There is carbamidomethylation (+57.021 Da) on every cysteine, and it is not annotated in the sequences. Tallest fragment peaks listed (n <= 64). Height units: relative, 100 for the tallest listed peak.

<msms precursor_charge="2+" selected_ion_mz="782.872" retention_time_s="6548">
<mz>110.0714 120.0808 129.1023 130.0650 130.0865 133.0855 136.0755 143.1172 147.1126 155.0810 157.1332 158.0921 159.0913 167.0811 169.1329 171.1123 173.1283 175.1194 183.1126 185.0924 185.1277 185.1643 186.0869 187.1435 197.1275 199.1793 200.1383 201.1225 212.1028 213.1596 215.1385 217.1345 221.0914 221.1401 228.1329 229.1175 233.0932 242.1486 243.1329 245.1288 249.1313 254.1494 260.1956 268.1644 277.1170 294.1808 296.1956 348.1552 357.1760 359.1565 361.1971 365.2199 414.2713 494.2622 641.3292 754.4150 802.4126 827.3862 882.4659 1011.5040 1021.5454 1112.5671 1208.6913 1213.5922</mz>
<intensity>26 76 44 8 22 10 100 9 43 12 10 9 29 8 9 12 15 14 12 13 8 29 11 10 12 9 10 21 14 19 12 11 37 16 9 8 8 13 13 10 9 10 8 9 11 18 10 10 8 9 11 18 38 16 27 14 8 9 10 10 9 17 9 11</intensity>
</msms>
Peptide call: YGMTTEQIFEAFK - near certain, 99%
Chemical formula: C72H105N15O22S; Theoretical neutral mass: 1563.7279 Da; Share of listed intensity explained: 45%; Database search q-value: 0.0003
Fragment assignments: {"120.0808": "imm F", "129.1023": "y1-H2O", "130.0865": "y1-NH3", "136.0755": "imm Y", "147.1126": "y1", "221.0914": "b2", "294.1808": "y2", "348.1552": "internal FEA", "359.1565": "internal TEQ", "365.2199": "y3", "494.2622": "y4", "641.3292": "y5", "754.4150": "y6", "882.4659": "y7", "1011.5040": "y8", "1112.5671": "y9", "1213.5922": "y10"}

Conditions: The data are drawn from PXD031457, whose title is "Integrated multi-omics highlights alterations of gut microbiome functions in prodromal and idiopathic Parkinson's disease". Conditions of this sample: organism: human gut metagenome; material: feces. The proteins had been digested by trypsin. Spectra were acquired on Q Exactive HF.